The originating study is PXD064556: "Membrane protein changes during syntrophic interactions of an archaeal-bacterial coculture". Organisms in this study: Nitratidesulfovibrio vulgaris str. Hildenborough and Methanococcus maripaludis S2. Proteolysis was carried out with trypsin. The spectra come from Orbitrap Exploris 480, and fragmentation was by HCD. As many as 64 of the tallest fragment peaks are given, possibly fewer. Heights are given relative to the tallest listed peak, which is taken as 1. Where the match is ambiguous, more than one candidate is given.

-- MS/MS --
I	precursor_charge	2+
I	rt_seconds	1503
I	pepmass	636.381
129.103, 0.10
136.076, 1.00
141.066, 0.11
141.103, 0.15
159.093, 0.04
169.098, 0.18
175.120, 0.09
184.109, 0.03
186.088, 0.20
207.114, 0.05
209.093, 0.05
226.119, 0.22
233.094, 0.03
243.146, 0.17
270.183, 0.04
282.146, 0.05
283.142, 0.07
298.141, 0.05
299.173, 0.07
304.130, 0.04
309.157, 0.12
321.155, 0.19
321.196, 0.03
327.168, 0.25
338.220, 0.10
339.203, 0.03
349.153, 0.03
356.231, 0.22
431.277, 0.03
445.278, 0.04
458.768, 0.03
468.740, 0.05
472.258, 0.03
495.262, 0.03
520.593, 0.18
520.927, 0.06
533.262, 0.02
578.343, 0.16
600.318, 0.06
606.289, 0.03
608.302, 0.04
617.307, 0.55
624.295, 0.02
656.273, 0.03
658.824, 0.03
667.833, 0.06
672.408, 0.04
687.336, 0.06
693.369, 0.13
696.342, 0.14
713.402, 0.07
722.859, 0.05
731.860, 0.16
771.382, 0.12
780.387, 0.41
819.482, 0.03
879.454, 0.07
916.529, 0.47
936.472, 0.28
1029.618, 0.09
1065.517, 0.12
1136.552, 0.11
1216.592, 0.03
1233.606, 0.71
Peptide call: NKLPFGAVQIGK
Reliability: fairly high, 90%
Modified residues: none
Formula: C59H98N16O15
Source protein: Glycine--tRNA ligase (glyS, Q6M0Q7)
Position in protein: 180-191
Neutral mass: 1270.747 Da
Peak labels: y1-H2O = 129.103, b2-NH3 = 226.119, b2 = 243.146, b3-H2O = 338.220, b3-NH3 = 339.203, b3 = 356.231, y4 = 445.278, y9++ = 458.768, y7 = 672.408, y8 = 819.482, y9 = 916.529, y10 = 1029.618
Another precursor seems to contribute: GGAYPAGTPAEGWDFQKR/3 at m/z 636.64, with y1 = 175.120, b3 = 186.088, b4 = 349.153, y3 = 431.277, y4 = 578.343, y5 = 693.369, y6 = 879.454, y7 = 936.472, y8 = 1065.517, y9 = 1136.552, y10 = 1233.606